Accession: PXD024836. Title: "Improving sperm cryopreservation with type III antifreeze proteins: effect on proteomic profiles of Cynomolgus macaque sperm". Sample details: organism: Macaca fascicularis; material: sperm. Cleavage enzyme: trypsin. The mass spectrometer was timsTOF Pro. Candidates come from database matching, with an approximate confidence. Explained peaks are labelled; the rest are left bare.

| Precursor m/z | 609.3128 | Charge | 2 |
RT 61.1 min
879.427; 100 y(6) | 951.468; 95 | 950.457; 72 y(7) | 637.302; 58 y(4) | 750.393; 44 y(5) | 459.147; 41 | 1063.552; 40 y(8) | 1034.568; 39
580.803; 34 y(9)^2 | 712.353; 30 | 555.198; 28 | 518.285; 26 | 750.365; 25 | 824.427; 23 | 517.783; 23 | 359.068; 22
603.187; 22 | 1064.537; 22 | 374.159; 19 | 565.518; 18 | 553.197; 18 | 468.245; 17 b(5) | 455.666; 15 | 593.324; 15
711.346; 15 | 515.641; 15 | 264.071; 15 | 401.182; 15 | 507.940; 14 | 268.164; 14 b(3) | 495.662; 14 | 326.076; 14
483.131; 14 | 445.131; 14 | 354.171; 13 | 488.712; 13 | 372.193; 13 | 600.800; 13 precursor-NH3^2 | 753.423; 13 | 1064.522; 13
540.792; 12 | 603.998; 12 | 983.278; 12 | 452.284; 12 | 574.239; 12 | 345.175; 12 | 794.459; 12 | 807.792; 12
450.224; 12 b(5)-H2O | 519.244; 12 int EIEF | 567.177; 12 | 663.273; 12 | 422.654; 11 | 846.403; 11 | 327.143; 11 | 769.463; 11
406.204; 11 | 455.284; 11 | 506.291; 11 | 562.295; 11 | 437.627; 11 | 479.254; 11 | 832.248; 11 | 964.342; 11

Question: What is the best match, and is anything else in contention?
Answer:
1. GPLAEIEFWR 99%